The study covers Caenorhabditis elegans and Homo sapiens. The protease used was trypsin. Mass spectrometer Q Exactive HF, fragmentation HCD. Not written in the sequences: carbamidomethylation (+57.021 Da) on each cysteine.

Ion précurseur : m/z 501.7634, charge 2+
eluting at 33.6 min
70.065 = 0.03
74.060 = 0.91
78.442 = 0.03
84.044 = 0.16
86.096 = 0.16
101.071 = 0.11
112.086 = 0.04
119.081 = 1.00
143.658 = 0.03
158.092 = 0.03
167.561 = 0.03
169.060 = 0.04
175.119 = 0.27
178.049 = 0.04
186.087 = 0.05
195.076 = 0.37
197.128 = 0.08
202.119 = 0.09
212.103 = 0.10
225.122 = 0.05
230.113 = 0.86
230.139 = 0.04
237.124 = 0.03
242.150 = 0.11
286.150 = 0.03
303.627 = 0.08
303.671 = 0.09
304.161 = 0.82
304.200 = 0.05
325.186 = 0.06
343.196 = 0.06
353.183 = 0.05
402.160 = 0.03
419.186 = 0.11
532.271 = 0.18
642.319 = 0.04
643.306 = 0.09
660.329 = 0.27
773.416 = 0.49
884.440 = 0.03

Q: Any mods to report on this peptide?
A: No, none.

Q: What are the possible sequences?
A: TQLQLDER
Est. probability: 99%

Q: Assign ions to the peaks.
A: a1 74.060 | immonium E-18 84.044 | immonium L/I 86.096 | immonium Q 101.071 | immonium R-17 112.086 | y1-17 158.092 | y1 175.119 | a2 202.119 | b2-18 212.103 | b2 230.113 | int QL 242.150 | y2-18 286.150 | y2 304.161 | b3-18 325.186 | b3 343.196 | y3-17 402.160 | y3 419.186 | y4 532.271 | y5-18 642.319 | y5-17 643.306 | y5 660.329 | y6 773.416 | y7-17 884.440

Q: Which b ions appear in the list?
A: b2 and b3.

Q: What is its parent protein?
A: Putative tricarboxylate transport protein, mitochondrial (K11H3.3, P34519, Caenorhabditis elegans), residues 51 to 58 (not unique: other genes encoding it, 2).

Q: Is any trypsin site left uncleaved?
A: None.